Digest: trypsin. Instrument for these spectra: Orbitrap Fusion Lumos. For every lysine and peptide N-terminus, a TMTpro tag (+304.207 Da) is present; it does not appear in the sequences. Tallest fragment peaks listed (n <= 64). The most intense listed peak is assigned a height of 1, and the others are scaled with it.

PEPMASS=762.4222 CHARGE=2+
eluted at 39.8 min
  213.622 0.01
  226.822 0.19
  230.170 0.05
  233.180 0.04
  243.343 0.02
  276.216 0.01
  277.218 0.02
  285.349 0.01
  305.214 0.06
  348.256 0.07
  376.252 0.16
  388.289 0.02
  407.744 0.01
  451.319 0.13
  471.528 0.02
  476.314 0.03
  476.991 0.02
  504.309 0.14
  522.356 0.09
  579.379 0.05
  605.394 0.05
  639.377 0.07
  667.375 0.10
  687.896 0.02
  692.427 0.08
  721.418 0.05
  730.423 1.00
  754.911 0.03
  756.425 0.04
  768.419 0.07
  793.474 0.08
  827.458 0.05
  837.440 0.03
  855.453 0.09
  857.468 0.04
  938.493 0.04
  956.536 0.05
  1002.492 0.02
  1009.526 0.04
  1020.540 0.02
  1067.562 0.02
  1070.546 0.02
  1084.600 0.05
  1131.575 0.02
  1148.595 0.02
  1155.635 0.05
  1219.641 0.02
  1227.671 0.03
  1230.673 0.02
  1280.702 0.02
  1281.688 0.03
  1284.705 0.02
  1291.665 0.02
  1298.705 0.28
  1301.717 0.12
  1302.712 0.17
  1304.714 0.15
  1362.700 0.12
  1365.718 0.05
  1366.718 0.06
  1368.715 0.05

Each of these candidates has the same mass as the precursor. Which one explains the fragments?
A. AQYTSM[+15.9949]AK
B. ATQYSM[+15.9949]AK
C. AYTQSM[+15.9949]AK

A
Count of matched b and y ions: 12 for A, 8 for B and 8 for C.

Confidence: firm
Fragment matches:
| m/z | ion |
|---|---|
| 305.214 | intact tag |
| 348.256 | a(1) |
| 376.252 | b(1) |
| 451.319 | y(1) |
| 476.314 | a(2) |
| 504.309 | b(2) |
| 522.356 | y(2) |
| 605.394 | y(3)-64 |
| 639.377 | a(3) |
| 667.375 | b(3) |
| 692.427 | y(4)-64 |
| 730.423 | precursor-64(2+) |
| 756.425 | y(4) |
| 768.419 | b(4) |
| 793.474 | y(5)-64 |
| 827.458 | a(5) |
| 837.440 | b(5)-18 |
| 855.453 | b(5) |
| 857.468 | y(5) |
| 938.493 | b(6)-64 |
| 956.536 | y(6)-64 |
| 1002.492 | b(6) |
| 1009.526 | b(7)-64 |
| 1020.540 | y(6) |
| 1084.600 | y(7)-64 |
| 1131.575 | y(7)-17 |
| 1148.595 | y(7) |